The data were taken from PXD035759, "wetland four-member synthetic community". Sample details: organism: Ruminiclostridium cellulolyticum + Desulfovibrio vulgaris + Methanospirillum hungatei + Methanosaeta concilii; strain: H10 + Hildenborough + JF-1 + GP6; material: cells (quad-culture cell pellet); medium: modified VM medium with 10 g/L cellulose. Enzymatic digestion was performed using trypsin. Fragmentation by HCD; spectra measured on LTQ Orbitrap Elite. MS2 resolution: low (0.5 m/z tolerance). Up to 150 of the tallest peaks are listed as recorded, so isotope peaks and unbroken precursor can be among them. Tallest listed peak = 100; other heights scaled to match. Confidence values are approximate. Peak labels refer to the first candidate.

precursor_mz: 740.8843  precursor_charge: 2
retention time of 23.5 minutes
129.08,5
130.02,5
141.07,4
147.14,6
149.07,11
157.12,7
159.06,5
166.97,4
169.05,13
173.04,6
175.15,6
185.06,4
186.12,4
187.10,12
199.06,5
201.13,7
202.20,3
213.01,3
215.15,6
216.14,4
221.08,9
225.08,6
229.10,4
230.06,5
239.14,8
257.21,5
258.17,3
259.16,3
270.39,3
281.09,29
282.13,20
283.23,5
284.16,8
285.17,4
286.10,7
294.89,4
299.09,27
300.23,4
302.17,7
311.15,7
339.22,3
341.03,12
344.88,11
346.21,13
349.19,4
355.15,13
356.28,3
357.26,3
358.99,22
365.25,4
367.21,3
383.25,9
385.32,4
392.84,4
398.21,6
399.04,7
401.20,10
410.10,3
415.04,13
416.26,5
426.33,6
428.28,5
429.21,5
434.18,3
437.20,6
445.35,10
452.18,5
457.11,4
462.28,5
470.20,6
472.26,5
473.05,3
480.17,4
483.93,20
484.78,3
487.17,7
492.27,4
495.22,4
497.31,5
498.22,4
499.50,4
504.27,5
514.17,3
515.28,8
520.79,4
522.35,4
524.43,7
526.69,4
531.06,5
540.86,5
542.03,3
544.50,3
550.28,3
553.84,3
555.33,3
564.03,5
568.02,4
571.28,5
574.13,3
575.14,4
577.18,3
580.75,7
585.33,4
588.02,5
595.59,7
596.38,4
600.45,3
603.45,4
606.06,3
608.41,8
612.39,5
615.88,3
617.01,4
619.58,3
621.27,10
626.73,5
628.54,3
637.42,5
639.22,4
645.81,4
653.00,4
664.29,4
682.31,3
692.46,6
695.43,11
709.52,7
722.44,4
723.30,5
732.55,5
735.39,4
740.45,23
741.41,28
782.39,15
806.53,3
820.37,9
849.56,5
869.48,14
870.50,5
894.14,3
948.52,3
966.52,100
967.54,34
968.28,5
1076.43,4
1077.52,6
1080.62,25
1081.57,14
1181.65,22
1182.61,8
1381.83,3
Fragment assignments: 147.14 is y1, 159.06 is a2, 169.05 is b2-H2O, 187.10 is b2, 257.21 is y2-H2O, 346.21 is y3, 383.25 is b4-H2O, 401.20 is b4, 428.28 is y4-NH3, 445.35 is y4, 483.93 is y9 2+, 497.31 is b5-H2O, 515.28 is b5, 608.41 is y5, 612.39 is b6, 695.43 is y6, 782.39 is y7, 869.48 is y8, 870.50 is y8 13C, 948.52 is y9-H2O, 966.52 is y9, 967.54 is y9 13C, 1080.62 is y10, 1081.57 is y10 13C, 1181.65 is y11, 1182.61 is y11 13C, 1381.83 is y13
Call: VSLTNPSSSYVAQK
Conf.: 99%
Mods: none
Mass error: -1.9 ppm
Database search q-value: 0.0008
Source protein: Fibronectin, type III (Ccel_0276, B8I583)
Protein positions: 104-117
Protein's organism: Ruminiclostridium cellulolyticum
Stretches of unproven order: A12-Q13